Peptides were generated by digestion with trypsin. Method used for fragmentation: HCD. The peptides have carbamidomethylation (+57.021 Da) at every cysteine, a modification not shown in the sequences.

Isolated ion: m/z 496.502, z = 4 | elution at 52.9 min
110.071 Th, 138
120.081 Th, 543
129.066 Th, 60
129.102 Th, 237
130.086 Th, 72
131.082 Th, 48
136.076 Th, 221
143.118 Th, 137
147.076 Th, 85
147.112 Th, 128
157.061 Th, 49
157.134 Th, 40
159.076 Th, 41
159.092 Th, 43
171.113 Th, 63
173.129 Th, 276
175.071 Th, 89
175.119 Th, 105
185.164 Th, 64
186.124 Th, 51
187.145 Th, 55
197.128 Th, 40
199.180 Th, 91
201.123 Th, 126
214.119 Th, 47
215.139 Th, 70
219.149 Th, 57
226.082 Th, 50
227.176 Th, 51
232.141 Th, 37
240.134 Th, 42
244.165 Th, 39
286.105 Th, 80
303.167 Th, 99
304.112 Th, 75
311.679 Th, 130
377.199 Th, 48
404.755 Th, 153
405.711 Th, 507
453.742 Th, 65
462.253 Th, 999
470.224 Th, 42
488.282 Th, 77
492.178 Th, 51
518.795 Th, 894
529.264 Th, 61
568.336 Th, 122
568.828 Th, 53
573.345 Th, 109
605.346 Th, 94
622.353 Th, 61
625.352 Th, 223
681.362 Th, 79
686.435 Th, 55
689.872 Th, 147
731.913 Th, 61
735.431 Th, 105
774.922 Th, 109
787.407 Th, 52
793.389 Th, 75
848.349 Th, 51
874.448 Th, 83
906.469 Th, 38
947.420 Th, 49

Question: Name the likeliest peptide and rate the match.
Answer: SSEMGIENVILGMPHRGR (99%)

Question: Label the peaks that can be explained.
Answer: 110.071 is immonium H; 130.086 is y3^3; 143.118 is int. GI-28; 147.076 is a2; 157.061 is b2-18; 171.113 is int. GI; 175.071 is b2; 175.119 is y1; 186.124 is int. NV-28; 199.180 is int. IL-28; 214.119 is int. NV; 227.176 is int. IL; 232.141 is y2; 286.105 is b3-18; 303.167 is y5-17^2; 304.112 is b3; 311.679 is y5^2; 377.199 is y6^2; 405.711 is y7^2; 453.742 is y8-17^2; 462.253 is y8^2; 492.178 is b5; 518.795 is y9^2; 568.336 is y10^2; 622.353 is y5; 625.352 is y11^2; 681.362 is y12-17^2; 689.872 is y12^2; 774.922 is y14^2; 793.389 is y7-17; 848.349 is b8; 906.469 is y8-17; 947.420 is b9